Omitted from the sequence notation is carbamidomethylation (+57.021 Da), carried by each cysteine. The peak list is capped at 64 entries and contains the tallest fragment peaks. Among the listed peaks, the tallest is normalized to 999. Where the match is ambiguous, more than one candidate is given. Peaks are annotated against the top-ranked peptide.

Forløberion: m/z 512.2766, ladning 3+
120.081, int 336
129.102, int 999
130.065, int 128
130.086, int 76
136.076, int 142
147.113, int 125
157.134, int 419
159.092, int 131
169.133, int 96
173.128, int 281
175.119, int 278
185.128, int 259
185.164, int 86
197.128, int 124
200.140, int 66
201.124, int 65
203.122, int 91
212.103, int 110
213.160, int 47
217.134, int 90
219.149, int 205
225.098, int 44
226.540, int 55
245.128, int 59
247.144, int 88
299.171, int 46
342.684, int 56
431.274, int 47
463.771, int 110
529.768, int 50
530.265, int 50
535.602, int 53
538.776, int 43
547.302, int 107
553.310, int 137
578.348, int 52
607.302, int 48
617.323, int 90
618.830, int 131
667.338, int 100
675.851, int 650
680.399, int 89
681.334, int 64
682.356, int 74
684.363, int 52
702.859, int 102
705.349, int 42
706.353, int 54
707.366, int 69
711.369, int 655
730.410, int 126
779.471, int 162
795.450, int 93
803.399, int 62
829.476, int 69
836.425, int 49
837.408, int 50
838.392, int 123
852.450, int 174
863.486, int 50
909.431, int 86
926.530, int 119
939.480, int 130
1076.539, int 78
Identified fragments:
175.12	y1 +R
431.27	y4 +GAK
836.43	y7 +EEF
553.31	y9²⁺ +LR
618.83	y10²⁺ +M
675.85	y11²⁺ +N
711.37	y12²⁺ +A
185.13	b2 +LA
299.17	b3 +N
667.34	y11-NH3²⁺
702.86	y12-NH3²⁺
939.48	b8-H2O
157.13	a2
120.08	F immonium
Leading candidate: LANMLREEFGAKR
Certainty: confident
Mods: none
Matched intensity: 38%
Bond coverage: 7 of 12
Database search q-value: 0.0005
Protein match: Metalloendopeptidase-like membrane protein (Ferpe_0361, H9UAF8)
Species: Fervidobacterium pennivorans
Measured neutral mass: 1533.808 Da
Stretches of unproven order: L5-R6, E7-F9, G10-K12

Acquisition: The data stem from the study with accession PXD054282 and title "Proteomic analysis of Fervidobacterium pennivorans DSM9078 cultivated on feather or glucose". The sample is from Fervidobacterium pennivorans DSM 9078. Experimental condition: strain: DSM 9078; genome: CP003260. The protein sample was treated with trypsin for digestion. The instrument used was Orbitrap Exploris 480.